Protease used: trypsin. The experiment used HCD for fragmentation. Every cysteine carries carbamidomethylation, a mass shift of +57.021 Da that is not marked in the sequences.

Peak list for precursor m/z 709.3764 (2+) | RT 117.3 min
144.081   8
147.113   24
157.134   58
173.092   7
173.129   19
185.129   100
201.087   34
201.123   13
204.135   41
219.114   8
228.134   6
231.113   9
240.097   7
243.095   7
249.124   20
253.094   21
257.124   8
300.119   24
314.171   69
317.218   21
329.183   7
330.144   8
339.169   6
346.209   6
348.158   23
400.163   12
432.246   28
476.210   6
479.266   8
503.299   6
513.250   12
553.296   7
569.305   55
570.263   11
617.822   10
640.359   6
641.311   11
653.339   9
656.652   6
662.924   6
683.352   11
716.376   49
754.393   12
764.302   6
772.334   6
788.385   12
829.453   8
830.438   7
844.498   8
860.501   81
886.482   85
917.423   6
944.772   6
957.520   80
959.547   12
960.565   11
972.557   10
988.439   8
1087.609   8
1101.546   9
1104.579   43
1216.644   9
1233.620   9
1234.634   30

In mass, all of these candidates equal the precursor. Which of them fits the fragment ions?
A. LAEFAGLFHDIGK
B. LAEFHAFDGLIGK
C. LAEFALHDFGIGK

A

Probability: 99%
Ion assignments: 147.113 [y1] | 204.135 [y2] | 317.218 [y3] | 432.246 [y4] | 569.305 [y5] | 716.376 [y6] | 829.453 [y7] | 886.482 [y8] | 957.520 [y9] | 479.266 [y9(2+)] | 1104.579 [y10] | 1233.620 [y11] | 185.129 [b2] | 314.171 [b3] | 1101.546 [b10] | 157.134 [a2] | 173.092 [internal AE-28] | 201.087 [internal AE] | 219.114 [internal FA] | 253.094 [internal HD] | 330.144 [internal AEF-18] | 348.158 [internal AEF] | 400.163 [internal FHD] | 513.250 [internal LFHD]